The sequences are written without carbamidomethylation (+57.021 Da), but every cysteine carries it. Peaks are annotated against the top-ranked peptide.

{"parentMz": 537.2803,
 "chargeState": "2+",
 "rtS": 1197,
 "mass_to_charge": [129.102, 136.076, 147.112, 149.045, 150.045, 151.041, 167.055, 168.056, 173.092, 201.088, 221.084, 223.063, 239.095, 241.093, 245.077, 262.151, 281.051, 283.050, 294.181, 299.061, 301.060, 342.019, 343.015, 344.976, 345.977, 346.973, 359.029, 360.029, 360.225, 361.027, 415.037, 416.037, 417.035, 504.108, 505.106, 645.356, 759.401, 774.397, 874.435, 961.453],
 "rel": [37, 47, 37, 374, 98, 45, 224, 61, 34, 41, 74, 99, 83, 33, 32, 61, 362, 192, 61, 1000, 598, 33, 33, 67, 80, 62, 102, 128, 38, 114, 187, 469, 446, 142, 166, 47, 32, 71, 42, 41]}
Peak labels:
147.112 y1+
360.225 y4+
645.356 y7+
774.397 y8+
201.088 b2+
129.102 y1-H2O+
173.092 a2+
Ranked matches:
- EAVEDAVAAAK, 90%
PTMs: none
Molecular formula: C45H76N12O18
Calculated monoisotopic mass: 1072.5401 Da
Precursor error: +5.6 ppm
Intensity explained: 5%
Cleavages seen: 5 of 10
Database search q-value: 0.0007
Measured neutral mass: 1072.546 Da

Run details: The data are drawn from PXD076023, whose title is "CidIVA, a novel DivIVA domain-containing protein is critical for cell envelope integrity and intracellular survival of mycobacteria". Experimental condition: organism: Mycobacterium smegmatis; material: cell lysate immunoprecipitate; treatment: anti-FLAG pull-down; time: 12 h growth. The enzyme used for digestion was trypsin. MS2 spectra: HCD, acquired on orbitrap.